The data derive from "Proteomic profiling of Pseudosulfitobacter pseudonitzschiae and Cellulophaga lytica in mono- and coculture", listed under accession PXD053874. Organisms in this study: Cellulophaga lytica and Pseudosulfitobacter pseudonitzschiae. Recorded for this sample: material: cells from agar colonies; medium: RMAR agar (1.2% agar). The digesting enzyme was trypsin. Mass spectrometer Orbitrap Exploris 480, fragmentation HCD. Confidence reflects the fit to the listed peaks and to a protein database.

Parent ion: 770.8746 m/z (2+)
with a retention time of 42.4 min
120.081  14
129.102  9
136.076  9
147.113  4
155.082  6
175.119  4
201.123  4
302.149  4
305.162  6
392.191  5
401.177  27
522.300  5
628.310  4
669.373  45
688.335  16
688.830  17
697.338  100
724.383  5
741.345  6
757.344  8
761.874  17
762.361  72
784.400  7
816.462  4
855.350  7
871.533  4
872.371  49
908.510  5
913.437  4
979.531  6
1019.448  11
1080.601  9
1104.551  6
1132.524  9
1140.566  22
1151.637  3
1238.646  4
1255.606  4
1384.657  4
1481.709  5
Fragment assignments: y4 (522.300) | y5 +F (669.373) | y6 +D (784.400) | y7 +E (913.437) | y9 +NL (1140.566) | y10 +D (1255.606) | y11 +E (1384.657) | b3 +RED (401.177) | b5 +NL (628.310) | b6 +E (757.344) | b7 +D (872.371) | b8 +F (1019.448) | b9 +I (1132.524) | b11 2+ +SR (688.335) | y2-NH3 (305.162) | y3-NH3 (392.191) | b7-NH3 (855.350) | p-H2O 2+ (761.874) | p-NH3 2+ (762.361) | IS internal (201.123) | immonium F (120.081) | b11 2+ isotope (688.830)
Proposed peptides:
1. REDNLEDFISRF, 99%
Elemental formula: C67H101N19O23
Theoretical neutral mass: 1539.7318 Da
Precursor error: +1.9 ppm
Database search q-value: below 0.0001
Source protein: Tetratricopeptide TPR_1 repeat-containing protein (Celly_2492, F0RI28)
Position in protein: 532-543
Observed mass: 1539.735 Da
Order taken from the database: N4-L5, S10-R11